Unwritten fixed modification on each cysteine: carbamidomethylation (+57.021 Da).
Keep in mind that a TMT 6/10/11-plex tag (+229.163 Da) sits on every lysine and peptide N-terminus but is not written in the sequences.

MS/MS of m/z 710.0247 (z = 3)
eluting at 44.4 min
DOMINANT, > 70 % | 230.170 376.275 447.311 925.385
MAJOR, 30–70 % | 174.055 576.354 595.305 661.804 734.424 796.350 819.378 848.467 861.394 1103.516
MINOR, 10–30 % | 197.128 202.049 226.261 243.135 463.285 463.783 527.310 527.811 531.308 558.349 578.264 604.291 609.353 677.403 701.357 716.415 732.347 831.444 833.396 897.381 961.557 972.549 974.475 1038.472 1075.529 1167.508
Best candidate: M(ox)SGGW(diox)ELELNGTEAK
Confidence: 85%
Formula: C85[13C]8H148N20[15N]2O32S | Theoretical neutral mass: 2127.0560 Da | Intensity explained: 64% | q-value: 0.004 | From protein: Complement component 1 Q subcomponent-binding protein, mitochondrial (C1QBP, Q07021) | Location: 105-119 | Protein's organism: Homo sapiens | Neutral mass: 2127.052 Da | Order taken from the database: M1-W5
What each peak is: y1 376.275 | y2 447.311 | y3 576.354 | y4 677.403 | y5 734.424 | y6 848.467 | y7 961.557 | b5 796.350 | b6 925.385 | b7 1038.472 | b8 1167.508 | y3-H2O 558.349 | y5-H2O 716.415 | y6-NH3 831.444 | b5-CH4SO 732.347 | b6-CH4SO 861.394 | b7-CH4SO 974.475 | b8-CH4SO 1103.516 | EL internal 243.135 | cleaved tag 230.170

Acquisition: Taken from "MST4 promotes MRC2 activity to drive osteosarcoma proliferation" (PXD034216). The origin of the sample is Homo sapiens. Conditions of this sample: strain: SaOS-2; material: osteosarcoma cells; tmt mix: MST4 overexpression and empty vector control, three replicates each. The digest was prepared with trypsin. Spectra were recorded on Orbitrap Fusion using HCD fragmentation.